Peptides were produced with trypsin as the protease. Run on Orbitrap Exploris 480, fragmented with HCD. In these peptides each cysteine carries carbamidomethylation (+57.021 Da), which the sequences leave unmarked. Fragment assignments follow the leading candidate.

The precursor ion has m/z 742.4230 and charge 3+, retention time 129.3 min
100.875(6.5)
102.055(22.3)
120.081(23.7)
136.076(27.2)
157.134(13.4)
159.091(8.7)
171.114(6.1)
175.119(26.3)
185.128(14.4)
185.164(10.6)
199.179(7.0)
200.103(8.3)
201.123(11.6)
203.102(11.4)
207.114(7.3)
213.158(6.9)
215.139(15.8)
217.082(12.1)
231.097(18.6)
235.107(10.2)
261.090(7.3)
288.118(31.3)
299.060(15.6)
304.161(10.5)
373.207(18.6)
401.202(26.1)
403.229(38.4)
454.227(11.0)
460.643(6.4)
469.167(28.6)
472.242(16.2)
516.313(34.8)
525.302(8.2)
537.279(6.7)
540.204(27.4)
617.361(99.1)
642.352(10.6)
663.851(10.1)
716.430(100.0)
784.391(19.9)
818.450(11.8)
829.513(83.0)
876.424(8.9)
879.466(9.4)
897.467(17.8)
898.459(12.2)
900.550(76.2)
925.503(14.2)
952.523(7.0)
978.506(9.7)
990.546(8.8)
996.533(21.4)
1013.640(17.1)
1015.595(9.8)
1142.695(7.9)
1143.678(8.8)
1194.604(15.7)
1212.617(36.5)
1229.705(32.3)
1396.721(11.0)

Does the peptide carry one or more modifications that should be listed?
No, there is none to report.

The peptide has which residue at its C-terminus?
It is arginine (R).

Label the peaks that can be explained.
102.055 is E immonium, 157.134 is int. IA-CO, 171.114 is int. GI, 175.119 is y1+, 185.128 is int. IA, 185.164 is int. LV-CO, 201.123 is int. VT, 203.102 is a2+, 213.158 is int. LV, 215.139 is int. TL, 217.082 is int. SE, 231.097 is b2+, 288.118 is b3+, 304.161 is y2+, 373.207 is a4+, 401.202 is b4+, 403.229 is y3+, 454.227 is b5-H2O+, 472.242 is b5+, 516.313 is y4+, 617.361 is y5+, 716.430 is y6+, 829.513 is y7+, 897.467 is b10+, 900.550 is y8+, 996.533 is b11+, 1013.640 is y9+, 1194.604 is b13-H2O+, 1212.617 is b13+, 1229.705 is y11+, 1396.721 is b15+

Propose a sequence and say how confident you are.
TEGIAGPGTLVSELALVTLVER
Chance of being right: 90%

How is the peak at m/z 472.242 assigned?
Identity of m/z 472.242: b5+ - the first 5 residues (TEGIA), charge 1+.

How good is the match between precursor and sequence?
A theoretical m/z of 742.4178 puts the error at +7.1 ppm.